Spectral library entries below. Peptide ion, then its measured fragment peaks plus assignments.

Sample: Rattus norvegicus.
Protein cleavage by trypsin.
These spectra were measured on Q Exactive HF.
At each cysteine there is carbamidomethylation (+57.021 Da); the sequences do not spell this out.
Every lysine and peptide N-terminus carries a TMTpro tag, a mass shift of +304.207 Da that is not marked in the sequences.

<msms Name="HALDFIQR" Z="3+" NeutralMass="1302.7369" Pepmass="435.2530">
<mz>110.071 111.068 112.087 116.071 120.081 136.076 157.134 158.092 175.119 185.128 207.643 221.640 229.118 230.170 233.165 233.180 235.108 242.150 243.162 248.194 263.103 268.141 269.125 286.151 300.156 303.178 304.230 305.215 323.226 364.251 371.214 376.187 400.238 406.263 408.267 414.279 416.262 440.283 442.273 451.320 485.316 486.319 490.795 513.311 563.330 564.333 564.403 599.403 678.357 679.360 680.362 742.424 791.441 792.444 793.446 803.432 821.452 824.463 863.481 864.483 889.494 981.586 1080.653 1241.785</mz>
<h>0.42 0.02 0.03 0.04 0.16 0.06 0.10 0.04 0.23 0.03 0.69 0.69 0.03 0.04 0.03 0.02 0.05 0.03 0.04 0.02 0.08 0.06 0.07 0.20 0.06 0.14 0.03 0.34 0.07 0.03 0.06 0.07 0.03 0.04 0.14 0.22 0.19 0.04 1.00 0.19 0.02 0.03 0.03 0.68 0.18 0.51 0.07 0.04 0.16 0.33 0.46 0.32 0.04 0.12 0.22 0.02 0.02 0.04 0.09 0.19 0.02 0.26 0.11 0.02</h>
<assignment>"imm H" "" "imm R-NH3" "" "imm F" "" "internal AL-CO" "y1-NH3" "y1" "internal AL" "" "b1²⁺" "internal LD" "" "" "" "internal DF-CO" "internal IQ" "" "" "internal DF" "" "" "y2-NH3" "internal ALD" "y2" "" "tag ion" "" "" "b4²⁺" "internal LDF" "" "" "" "a1" "y3" "" "b1" "" "a2" "" "" "b2" "y4" "" "" "" "y5" "" "" "" "y6" "" "" "" "" "" "" "" "" "" "" ""</assignment>
</msms>
Confidence: 0.99

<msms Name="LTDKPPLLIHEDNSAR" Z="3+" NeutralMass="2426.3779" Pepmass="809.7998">
<mz>110.071 138.055 175.119 230.170 232.177 233.180 305.215 323.225 388.288 390.304 418.299 447.231 451.320 562.258 634.373 691.301 795.435 828.359 906.540 909.552 910.553 941.443 1037.682 1054.528 1066.675 1163.728 1167.614 1235.764 1264.665 1326.813 1344.695 1345.869 1361.718 1373.866 1418.748 1458.743 1462.757 1463.777 1486.950 1514.813 1558.839 1575.852 1600.033 1601.859 1617.863 1633.886 1637.897 1794.020 1909.050 1981.160 2010.092 2013.045 2095.107 2106.114 2113.134 2123.179 2195.217 2197.224 2249.232 2253.245 2267.251 2271.263 2297.253 2409.360</mz>
<h>0.06 0.05 0.09 0.09 0.04 0.06 0.12 0.07 0.07 0.04 0.10 0.20 0.08 0.07 0.23 0.07 0.04 0.23 0.11 0.03 0.06 0.14 0.06 0.12 0.18 0.06 0.03 0.03 0.19 0.03 0.04 0.05 0.66 0.13 0.04 0.10 0.12 0.22 0.15 0.03 0.23 0.21 0.08 0.24 0.18 0.12 0.06 0.31 0.04 0.05 0.09 0.03 0.03 0.13 0.11 0.05 0.04 0.07 0.13 0.13 1.00 0.56 0.08 0.09</h>
<assignment>"imm H" "" "y1" "" "" "" "tag ion" "" "" "a1" "b1" "y4" "" "y5" "b3" "y6" "" "y7" "" "" "" "y8" "" "y9" "b4" "b5" "y10" "" "y11" "" "y12-NH3" "a7" "y12" "b7" "" "" "" "" "b8" "" "" "" "b9" "" "" "" "" "y13" "y14" "b12" "y15" "" "" "" "" "" "" "" "" "" "" "" "" ""</assignment>
</msms>
Confidence: 0.99

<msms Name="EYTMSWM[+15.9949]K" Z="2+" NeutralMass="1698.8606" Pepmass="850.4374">
<mz>136.076 138.055 230.170 232.177 233.180 276.217 305.214 323.225 348.257 376.288 388.288 406.262 434.257 451.320 534.357 548.373 569.325 597.320 598.356 650.344 670.374 680.357 698.369 720.437 784.435 801.413 807.468 809.435 811.397 829.408 871.466 888.447 898.428 916.441 933.465 938.509 1002.507 1039.556 1045.499 1056.513 1074.526 1084.509 1101.517 1103.556 1185.557 1201.618 1203.560 1245.574 1249.558 1266.619 1331.665 1403.699 1406.708 1457.720 1460.730 1474.731 1478.745 1506.734 1524.721 1538.728 1542.743 1635.870 1684.844 1699.867</mz>
<h>0.02 0.03 0.12 0.03 0.06 0.04 0.10 0.04 0.03 0.03 0.03 0.04 0.20 0.15 0.14 0.03 0.04 0.11 0.05 0.02 0.02 0.03 0.15 0.11 0.05 0.03 0.14 0.03 0.03 0.17 0.06 0.04 0.06 0.23 0.02 0.08 0.03 0.07 0.02 0.02 0.18 0.08 0.11 0.03 0.08 0.09 0.02 0.03 0.02 0.03 0.05 0.04 0.06 0.05 0.07 0.53 0.75 0.03 0.04 0.18 0.24 1.00 0.03 0.34</h>
<assignment>"imm Y" "" "" "" "" "" "tag ion" "" "" "" "" "a1" "b1" "y1" "y2-CH4SO" "" "a2" "b2" "y2" "" "a3" "b3-H2O" "b3" "y3-CH4SO" "y3" "a4" "y4-CH4SO" "" "b4-H2O" "b4" "y4" "a5" "b5-H2O" "b5" "" "y5-CH4SO" "y5" "y6-CH4SO" "" "" "" "b6-H2O" "" "y6" "b7-CH4SO" "" "" "" "b7" "y7" "" "" "" "" "" "" "" "" "" "" "" "" "" "p"</assignment>
</msms>
Confidence: 0.99

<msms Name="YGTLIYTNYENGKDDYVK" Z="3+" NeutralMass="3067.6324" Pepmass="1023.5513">
<mz>136.076 230.170 232.177 233.180 305.214 440.283 451.320 468.278 525.299 550.388 626.347 711.439 713.452 721.422 739.431 824.520 828.479 852.515 943.506 1015.578 1109.623 1116.626 1230.671 1236.679 1271.689 1275.709 1349.764 1385.735 1393.733 1418.784 1432.829 1436.796 1507.870 1517.854 1522.776 1535.864 1546.873 1606.901 1675.916 1735.943 1838.978 1849.028 1932.065 1953.021 2053.066 2125.139 2216.128 2240.166 2329.215 2338.178 2355.193 2442.296 2518.257 2600.363 2617.326 2763.428 2835.465 2838.476 2876.469 2890.486 2908.506 2937.501 3050.615 3067.638</mz>
<h>0.04 0.10 0.04 0.05 0.08 0.04 0.19 0.12 0.04 0.06 0.11 0.04 0.16 0.03 0.24 0.03 0.10 0.30 0.07 0.13 0.03 0.06 0.05 0.07 0.03 0.04 0.07 0.03 0.03 0.06 0.05 0.09 0.02 0.07 0.04 0.08 0.10 0.11 0.05 0.18 0.05 0.04 0.07 0.04 0.06 0.03 0.08 0.06 0.05 0.03 0.12 0.03 0.05 0.05 0.07 0.04 0.03 0.05 0.02 0.28 0.88 0.02 0.18 1.00</h>
<assignment>"imm Y" "" "" "" "tag ion" "a1" "y1" "b1" "b2" "y2" "b3" "a4" "y3" "b4-H2O" "b4" "a5" "y4" "b5" "y5" "b6" "" "b7" "b8" "" "" "" "" "" "b9" "" "y7" "" "" "" "b10" "" "y8" "" "y9" "" "y10" "" "" "y11" "" "" "" "" "" "b15-H2O" "" "" "" "" "" "" "" "" "" "" "" "" "" ""</assignment>
</msms>
Confidence: 0.99